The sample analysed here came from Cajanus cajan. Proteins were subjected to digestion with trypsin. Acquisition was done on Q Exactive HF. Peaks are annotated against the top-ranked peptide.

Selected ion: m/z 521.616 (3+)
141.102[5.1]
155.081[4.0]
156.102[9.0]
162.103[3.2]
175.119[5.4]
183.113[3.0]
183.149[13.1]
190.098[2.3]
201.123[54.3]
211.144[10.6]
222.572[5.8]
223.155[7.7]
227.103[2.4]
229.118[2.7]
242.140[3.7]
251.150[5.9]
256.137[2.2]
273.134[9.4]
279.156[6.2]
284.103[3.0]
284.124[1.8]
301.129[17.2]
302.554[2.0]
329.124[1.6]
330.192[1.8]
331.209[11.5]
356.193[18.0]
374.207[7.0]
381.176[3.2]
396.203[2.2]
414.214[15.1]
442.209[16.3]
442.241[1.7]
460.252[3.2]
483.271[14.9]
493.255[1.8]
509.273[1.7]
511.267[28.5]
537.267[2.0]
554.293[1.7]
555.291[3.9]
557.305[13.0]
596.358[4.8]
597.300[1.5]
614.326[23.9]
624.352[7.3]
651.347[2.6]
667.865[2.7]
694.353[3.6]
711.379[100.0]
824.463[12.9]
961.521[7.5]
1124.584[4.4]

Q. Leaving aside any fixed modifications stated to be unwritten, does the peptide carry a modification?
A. No, there is none to report.

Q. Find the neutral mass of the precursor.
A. The expression (m/z − 1.00728) × 3 evaluates to 1561.826 Da.

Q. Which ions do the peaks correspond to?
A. y1 at 175.119; y3 at 331.209; y4 at 460.252; y5 at 557.305; y5++ at 279.156; y6 at 614.326; y7 at 711.379; y7++ at 356.193; y8 at 824.463; y9 at 961.521; y10 at 1124.584; y12++ at 667.865; y13+++ at 483.271; b2 at 229.118; y4-H2O at 442.241; y6-NH3 at 597.300; y7-NH3 at 694.353; a2 at 201.123; int PG at 155.081; int IP-CO at 183.149; int IP at 211.144; int HI-CO at 223.155; int PE at 227.103; int HI at 251.150; int YH-CO at 273.134; int GPE at 284.124; int YH at 301.129; int PIY at 374.207; int PGPE at 381.176; int IYH at 414.214; int PIYH at 511.267; int PGPEGV at 537.267; int PIYHI at 624.352

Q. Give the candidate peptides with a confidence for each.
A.
1. DIPIYHIPGPEGVR (confidence 99%)